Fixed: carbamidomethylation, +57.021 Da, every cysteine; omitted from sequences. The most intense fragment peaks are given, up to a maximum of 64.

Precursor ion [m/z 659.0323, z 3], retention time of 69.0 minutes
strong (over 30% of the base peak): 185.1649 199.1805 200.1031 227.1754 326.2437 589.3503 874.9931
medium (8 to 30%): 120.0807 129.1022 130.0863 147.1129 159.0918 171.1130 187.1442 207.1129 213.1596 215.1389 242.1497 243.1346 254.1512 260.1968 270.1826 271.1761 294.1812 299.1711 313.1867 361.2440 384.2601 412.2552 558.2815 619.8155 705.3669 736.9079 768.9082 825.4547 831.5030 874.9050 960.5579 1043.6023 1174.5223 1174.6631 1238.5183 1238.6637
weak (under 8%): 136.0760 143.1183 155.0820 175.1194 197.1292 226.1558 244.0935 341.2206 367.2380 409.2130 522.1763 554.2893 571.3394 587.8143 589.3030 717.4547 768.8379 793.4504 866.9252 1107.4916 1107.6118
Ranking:
  ILVLGAAVMM[Oxidation]ENKPMTLK - tentative, 55%
  ILVLGAAVM[Oxidation]MENKPMTLK - doubtful, 20%
  ILVLGAAVMMENKPM[Oxidation]TLK - doubtful, 15%
The doubt is over which residue is modified.
Protein match: Scavenger receptor class B member 1 (SCARB1, Q8WTV0) | Location: 139-156 | Organism: Homo sapiens | Observed mass: 1974.075 Da
Labelled peaks, assuming the first: 129.1022 y1-H2O | 130.0863 y1-NH3 | 147.1129 y1 | 199.1805 a2 | 200.1031 internal GAA | 227.1754 b2 | 242.1497 internal LGA | 260.1968 y2 | 270.1826 internal VLG | 299.1711 internal GAAV | 313.1867 internal LGAA | 326.2437 b3 | 341.2206 internal VLGA | 361.2440 y3

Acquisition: Species of origin: Homo sapiens. Experimental condition: clinical group: histologically normal; time: adult; material: adrenal gland; extract: SDS-PAGE gel protein fractionation; method: gel fractionation, LTQ Orbitrap Elite; fraction: 11. The experiment used HCD for fragmentation.